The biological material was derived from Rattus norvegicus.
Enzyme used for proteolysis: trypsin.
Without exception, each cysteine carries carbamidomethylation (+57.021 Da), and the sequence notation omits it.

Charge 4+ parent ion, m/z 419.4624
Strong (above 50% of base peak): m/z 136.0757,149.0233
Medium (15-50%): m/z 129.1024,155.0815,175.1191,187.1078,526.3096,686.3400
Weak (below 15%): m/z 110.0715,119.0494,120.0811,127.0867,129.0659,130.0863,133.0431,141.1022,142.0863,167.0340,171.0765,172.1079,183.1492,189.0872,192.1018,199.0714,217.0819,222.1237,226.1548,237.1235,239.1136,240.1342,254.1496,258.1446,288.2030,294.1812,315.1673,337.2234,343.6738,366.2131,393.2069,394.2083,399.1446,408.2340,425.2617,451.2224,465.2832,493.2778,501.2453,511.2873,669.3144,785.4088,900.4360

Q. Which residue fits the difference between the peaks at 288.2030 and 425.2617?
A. A difference of 137.0587 is observed; it matches histidine (H), residue mass 137.0589.

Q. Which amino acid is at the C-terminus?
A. R, that is, arginine.

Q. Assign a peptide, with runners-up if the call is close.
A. EKPGVYTDVCTHIR
Conf.: 99%

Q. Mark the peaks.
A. {"y1 +R": 175.1191, "y2 +I": 288.2030, "y3 +H": 425.2617, "y4 +T": 526.3096, "y5 +C": 686.3400, "y5^2": 343.6738, "y6 +V": 785.4088, "y6^2": 393.2069, "y7 +D": 900.4360, "y8^2 +T": 501.2453, "b2 +EK": 258.1446, "b5 +PGV": 511.2873, "y3-17": 408.2340, "y5-17": 669.3144, "b2-18": 240.1342, "b4-18": 394.2083, "b5-18": 493.2778, "internal-PG-28": 127.0867, "internal-PG": 155.0815, "internal-TD-28": 189.0872, "internal-TD-18": 199.0714, "internal-TD": 217.0819, "internal-KP": 226.1548, "internal-TH": 239.1136, "internal-PGV": 254.1496, "internal-CTH": 399.1446, "H immonium": 110.0715, "C(cam) immonium": 133.0431, "Y immonium": 136.0757}

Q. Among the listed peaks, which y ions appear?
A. y1, y2, y3, y4, y5, y6, y7 and y8.

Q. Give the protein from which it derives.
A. Kallikrein i (Klk6, A0A1R3UDT9), residues 238 to 251.

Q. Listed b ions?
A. b2 and b5.

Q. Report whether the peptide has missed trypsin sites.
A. None present.